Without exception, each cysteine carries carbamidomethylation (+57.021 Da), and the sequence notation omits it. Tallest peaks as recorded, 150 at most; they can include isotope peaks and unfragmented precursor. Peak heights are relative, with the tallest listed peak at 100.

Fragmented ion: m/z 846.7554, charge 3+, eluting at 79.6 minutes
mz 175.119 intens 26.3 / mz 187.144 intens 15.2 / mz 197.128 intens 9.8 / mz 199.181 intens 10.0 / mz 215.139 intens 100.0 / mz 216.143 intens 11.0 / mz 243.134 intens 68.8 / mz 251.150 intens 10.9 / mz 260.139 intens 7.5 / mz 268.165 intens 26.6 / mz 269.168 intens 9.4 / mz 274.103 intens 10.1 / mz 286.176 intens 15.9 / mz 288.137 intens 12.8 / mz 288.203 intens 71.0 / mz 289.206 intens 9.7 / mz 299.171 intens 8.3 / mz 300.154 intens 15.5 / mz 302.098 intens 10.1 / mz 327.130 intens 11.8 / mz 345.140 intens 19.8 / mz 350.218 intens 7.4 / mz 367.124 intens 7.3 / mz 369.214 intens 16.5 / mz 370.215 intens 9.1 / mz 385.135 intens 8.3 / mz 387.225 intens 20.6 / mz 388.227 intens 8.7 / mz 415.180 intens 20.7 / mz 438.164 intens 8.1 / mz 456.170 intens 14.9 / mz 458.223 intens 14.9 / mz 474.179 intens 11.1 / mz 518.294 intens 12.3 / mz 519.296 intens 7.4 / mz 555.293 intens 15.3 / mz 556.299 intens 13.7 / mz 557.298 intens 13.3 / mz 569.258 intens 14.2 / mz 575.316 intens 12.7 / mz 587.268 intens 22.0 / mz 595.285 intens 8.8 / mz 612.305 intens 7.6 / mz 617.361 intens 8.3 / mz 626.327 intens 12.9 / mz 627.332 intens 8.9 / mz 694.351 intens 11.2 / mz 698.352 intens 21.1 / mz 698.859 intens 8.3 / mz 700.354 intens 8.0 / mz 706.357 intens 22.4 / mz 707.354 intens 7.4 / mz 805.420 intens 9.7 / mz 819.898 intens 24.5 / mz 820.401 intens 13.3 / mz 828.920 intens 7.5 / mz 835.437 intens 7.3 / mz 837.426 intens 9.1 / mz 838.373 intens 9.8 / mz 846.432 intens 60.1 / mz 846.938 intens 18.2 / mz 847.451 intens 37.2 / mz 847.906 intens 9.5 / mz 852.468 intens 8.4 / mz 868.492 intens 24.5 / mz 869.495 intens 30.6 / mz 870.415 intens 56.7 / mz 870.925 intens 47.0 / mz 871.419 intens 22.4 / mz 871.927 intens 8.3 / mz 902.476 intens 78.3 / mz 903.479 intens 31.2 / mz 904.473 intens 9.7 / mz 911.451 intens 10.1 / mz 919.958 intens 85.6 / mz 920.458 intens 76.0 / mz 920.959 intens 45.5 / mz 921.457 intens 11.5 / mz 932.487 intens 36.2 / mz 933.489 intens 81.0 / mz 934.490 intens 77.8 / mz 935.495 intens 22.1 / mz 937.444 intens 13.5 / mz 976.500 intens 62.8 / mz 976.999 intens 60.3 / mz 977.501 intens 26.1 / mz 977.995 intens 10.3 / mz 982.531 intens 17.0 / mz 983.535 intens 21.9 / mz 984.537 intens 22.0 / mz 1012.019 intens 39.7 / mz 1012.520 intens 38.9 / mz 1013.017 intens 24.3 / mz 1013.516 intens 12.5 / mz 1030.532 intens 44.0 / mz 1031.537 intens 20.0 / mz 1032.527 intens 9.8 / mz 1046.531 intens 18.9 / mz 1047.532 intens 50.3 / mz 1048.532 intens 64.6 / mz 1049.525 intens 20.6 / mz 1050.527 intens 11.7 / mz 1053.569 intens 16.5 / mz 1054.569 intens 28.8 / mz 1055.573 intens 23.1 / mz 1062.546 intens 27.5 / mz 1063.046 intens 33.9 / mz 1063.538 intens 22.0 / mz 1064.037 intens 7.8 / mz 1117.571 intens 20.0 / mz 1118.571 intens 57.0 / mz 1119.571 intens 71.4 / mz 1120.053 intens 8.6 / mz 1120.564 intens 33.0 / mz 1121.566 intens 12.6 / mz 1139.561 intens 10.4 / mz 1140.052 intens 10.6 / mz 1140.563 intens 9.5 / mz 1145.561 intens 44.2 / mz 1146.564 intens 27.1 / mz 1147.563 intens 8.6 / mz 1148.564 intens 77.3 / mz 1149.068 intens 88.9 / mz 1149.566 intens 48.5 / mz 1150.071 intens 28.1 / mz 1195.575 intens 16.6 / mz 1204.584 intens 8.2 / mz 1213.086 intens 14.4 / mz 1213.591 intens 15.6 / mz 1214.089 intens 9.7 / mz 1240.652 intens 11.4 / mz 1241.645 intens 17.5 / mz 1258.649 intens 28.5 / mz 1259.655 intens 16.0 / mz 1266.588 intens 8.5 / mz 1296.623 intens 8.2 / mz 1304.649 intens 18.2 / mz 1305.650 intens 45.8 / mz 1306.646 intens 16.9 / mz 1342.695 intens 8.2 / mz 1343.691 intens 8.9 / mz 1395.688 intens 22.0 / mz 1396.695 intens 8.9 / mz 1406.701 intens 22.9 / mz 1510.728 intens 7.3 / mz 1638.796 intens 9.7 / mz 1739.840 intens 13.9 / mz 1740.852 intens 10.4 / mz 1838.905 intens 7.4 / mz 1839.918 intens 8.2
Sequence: LEGDTAIVTGADHLDGAPVMATDLR
Conf.: confident, 99%
Mods: none
Chemical formula: C107H176N30O39S
Precursor error: +0.5 ppm
Cleavages seen: 20 of 24
Protein: UDP-N-acetylglucosamine 1-carboxyvinyltransferase (murA, A0ABX6EJA8)
Precursor neutral mass: 2537.244 Da
Annotation: 215.139 [a2] | 1149.068 [y23++ isotope] | 919.958 [y18++] | 902.476 [y8] | 1148.564 [y23++] | 920.458 [y18++ isotope] | 288.203 [y2] | 243.134 [b2] | 976.500 [y19++] | 976.999 [y19++ isotope] | 870.415 [y17++] | 1149.566 [y23++ 2nd isotope] | 920.959 [y18++ 2nd isotope] | 1145.561 [y11] | 1030.532 [y10] | 1012.019 [y20++] | 1012.520 [y20++ isotope] | 1063.046 [y21++ isotope] | 903.479 [y8 isotope] | 1258.649 [y12] | 1150.071 [y23++ 3rd isotope] | 1062.546 [y21++] | 1146.564 [y11 isotope] | 268.165 [APV internal] | 175.119 [y1] | 977.501 [y19++ 2nd isotope] | 819.898 [y16++] | 1013.017 [y20++ 2nd isotope] | 706.357 [y6] | 1395.688 [y13] | 587.268 [b6] | 1063.538 [y21++ 2nd isotope] | 698.352 [y13++] | 415.180 [b4] | 1031.537 [y10 isotope] | 345.140 [GDTA internal] | 1259.655 [y12 isotope] | 1213.591 [y24++ isotope] | 300.154 [b3] | 1213.086 [y24++] | 569.258 [b6-H2O] | 1739.840 [y17] | 820.401 [y16++ isotope] | 575.316 [y5] | 1013.516 [y20++ 3rd isotope] | 921.457 [y18++ 3rd isotope] | 216.143 [a2 isotope] | 251.150 [HL internal] | 1139.561 [y23-H2O++] | 1740.852 [y17 isotope] | 977.995 [y19++ 3rd isotope] | 911.451 [y18-NH3++] | 274.103 [GDT internal] | 302.098 [EGD internal] | 197.128 [PV internal] | 1638.796 [y16] | 289.206 [y2 isotope] | 805.420 [y7] | 1214.089 [y24++ 2nd isotope] | 269.168 [APV internal isotope] | 1396.695 [y13 isotope] | 1147.563 [y11 2nd isotope] | 1120.053 [y22++] | 698.859 [y13++ isotope] | 1839.918 [y18 isotope] | 700.354 [b7] | 1064.037 [y21++ 3rd isotope] | 1838.905 [y18] | 1510.728 [y14]
Likely interfering peptide: ATLTWANPAM[+15.9949]VTLER (2+, m/z 845.43): 286.176 [b3] | 387.225 [b4] | 518.294 [y4] | 617.361 [y5] | 835.437 [y7] | 932.487 [y8] | 1046.531 [y9] | 1117.571 [y10]

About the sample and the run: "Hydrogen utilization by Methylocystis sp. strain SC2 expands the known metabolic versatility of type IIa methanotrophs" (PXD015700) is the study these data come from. Taxon: Methylocystis hydrogenophila. The sample: strain: SC2; material: cells. Enzyme used for proteolysis: trypsin. Analysis was carried out on Q Exactive.